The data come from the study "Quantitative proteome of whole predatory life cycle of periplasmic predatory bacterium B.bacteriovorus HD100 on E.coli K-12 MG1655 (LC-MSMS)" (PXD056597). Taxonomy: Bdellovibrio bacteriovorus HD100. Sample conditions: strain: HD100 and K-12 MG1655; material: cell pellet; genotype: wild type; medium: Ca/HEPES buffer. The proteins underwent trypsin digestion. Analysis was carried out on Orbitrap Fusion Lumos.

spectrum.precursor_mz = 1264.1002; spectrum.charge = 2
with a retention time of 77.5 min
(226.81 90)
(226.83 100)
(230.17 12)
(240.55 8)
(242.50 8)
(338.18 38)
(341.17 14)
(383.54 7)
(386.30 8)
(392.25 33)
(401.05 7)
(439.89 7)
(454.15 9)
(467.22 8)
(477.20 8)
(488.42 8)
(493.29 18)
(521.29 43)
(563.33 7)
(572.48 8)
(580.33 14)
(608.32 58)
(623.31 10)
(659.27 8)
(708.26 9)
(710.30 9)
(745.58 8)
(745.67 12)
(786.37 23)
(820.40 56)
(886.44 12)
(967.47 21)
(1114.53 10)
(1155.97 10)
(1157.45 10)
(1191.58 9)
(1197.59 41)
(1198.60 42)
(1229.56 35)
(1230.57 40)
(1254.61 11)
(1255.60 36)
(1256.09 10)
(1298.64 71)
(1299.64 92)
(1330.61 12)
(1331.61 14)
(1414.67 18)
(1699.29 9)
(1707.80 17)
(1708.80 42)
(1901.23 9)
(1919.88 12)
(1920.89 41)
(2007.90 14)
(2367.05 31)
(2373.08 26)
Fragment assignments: {"y2": 338.18, "y3": 467.22, "y5": 623.31, "y6": 786.37, "y10": 1197.59, "y11": 1298.64, "y14": 1707.80, "y16": 1919.88, "b1": 392.25, "b2": 521.29, "b3": 608.32, "b5": 820.40, "b6": 967.47, "b7": 1114.53, "b8": 1229.56, "b9": 1330.61, "a2": 493.29, "a3": 580.33, "y10 M+1": 1198.60, "b8 M+1": 1230.57, "y11 M+1": 1299.64, "b9 M+1": 1331.61}
Proposed peptides: {"(+304.21)-SESPDFFDTPSQVYGVEYR": "confident"}
Modified residues: a TMTpro tag on the N-terminus | Molecular formula: C108[13C]7H164N24[15N]2O38 | Theoretical neutral mass: 2526.1875 Da | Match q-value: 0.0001 | Protein's organism: Bdellovibrio bacteriovorus | Stretches of unproven order: P4-D5, P10-V13, G15-V16, Y18-R19